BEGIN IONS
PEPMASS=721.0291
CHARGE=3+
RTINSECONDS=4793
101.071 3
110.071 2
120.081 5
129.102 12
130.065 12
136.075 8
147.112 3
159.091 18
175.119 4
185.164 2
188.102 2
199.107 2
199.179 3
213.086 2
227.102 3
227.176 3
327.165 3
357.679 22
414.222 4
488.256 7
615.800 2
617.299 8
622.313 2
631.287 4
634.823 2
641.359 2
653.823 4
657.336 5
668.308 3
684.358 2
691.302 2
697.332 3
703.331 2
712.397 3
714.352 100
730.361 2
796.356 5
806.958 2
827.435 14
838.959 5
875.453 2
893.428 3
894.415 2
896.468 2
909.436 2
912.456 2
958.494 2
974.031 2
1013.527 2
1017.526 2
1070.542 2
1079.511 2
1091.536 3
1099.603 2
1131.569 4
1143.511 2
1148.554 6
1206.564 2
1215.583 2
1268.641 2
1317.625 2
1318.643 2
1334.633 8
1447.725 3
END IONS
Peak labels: 101.071 -> immonium Q, 136.075 -> immonium Y, 159.091 -> immonium W, 175.119 -> y1, 199.107 -> int(PE-CO), 227.102 -> int(PE), 357.679 -> y6++, 414.222 -> y7++, 488.256 -> y4, 617.299 -> y5, 641.359 -> b6, 712.397 -> b7, 714.352 -> y6, 827.435 -> y7, 875.453 -> b8, 894.415 -> y16-H2O++, 958.494 -> b9-H2O, 1070.542 -> y9, 1091.536 -> b10, 1148.554 -> b11, 1334.633 -> b12, 1447.725 -> b13
Proposed sequence: IKNVGEAYTDGWLPENAQR
Probability correct: 99%
PTMs: none; Molecular formula: C95H145N27O31; Explained intensity: 64%; Bond coverage: 10 of 18; Residues the ladder does not order: I1-E6, T9-D10, N16-Q18

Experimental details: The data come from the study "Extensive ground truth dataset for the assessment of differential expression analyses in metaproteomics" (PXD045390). The protein sample was treated with trypsin for digestion. Setup: Orbitrap Exploris 480, HCD.